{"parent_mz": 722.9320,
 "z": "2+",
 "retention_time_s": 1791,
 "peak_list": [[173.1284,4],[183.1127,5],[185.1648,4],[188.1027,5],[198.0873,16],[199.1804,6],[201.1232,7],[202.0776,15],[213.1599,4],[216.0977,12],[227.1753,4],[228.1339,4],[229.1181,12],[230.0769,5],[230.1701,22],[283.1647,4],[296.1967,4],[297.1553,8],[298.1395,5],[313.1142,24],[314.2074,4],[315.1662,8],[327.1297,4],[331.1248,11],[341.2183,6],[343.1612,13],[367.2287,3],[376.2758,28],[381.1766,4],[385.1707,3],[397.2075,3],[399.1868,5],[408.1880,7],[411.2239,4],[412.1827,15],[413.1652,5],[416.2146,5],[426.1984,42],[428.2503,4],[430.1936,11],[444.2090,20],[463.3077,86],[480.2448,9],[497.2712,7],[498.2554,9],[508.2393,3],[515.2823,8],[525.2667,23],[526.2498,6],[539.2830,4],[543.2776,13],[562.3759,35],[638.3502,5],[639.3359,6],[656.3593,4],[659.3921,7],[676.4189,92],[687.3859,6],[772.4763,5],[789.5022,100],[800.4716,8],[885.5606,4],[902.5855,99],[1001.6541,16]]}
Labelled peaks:
376.2758	y1+
463.3077	y2+
562.3759	y3+
676.4189	y4+
789.5022	y5+
902.5855	y6+
1001.6541	y7+
229.1181	b2+
343.1612	b3+
444.2090	b4+
543.2776	b5+
656.3593	b6+
659.3921	y4-NH3+
772.4763	y5-NH3+
885.5606	y6-NH3+
426.1984	b4-H2O+
525.2667	b5-H2O+
526.2498	b5-NH3+
638.3502	b6-H2O+
639.3359	b6-NH3+
201.1232	a2+
315.1662	a3+
416.2146	a4+
515.2823	a5+
185.1648	internal VI-CO
188.1027	internal NT-CO
198.0873	internal NT-H2O
199.1804	internal II-CO
213.1599	internal VI
216.0977	internal NT
227.1753	internal II
228.1339	internal IN
230.0769	internal DN
296.1967	internal TVI-H2O
313.1142	internal DNT-H2O
314.2074	internal TVI
331.1248	internal DNT
341.2183	internal IIN
428.2503	internal NTVI
430.1936	internal DNTV
230.1701	whole tag
Match: LDNTVIINVSK[TMT6plex]
Assignment confidence: high
Modifications: a TMT 6/10/11-plex tag on K11 | Formula: C61[13C]4H114N15[15N]O20 | Backbone bonds with an ion: 9 of 10 | Residues whose order the peaks leave open: L1-D2

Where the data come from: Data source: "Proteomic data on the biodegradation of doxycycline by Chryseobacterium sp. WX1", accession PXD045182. The biological source of the sample is Chryseobacterium sp. P567. The sample: strain: WX1; material: cells; time: 24 h; medium: doxycycline degradation medium. The proteins had been digested by trypsin. Fragmentation was carried out by HCD, with Orbitrap Exploris 480 as the instrument.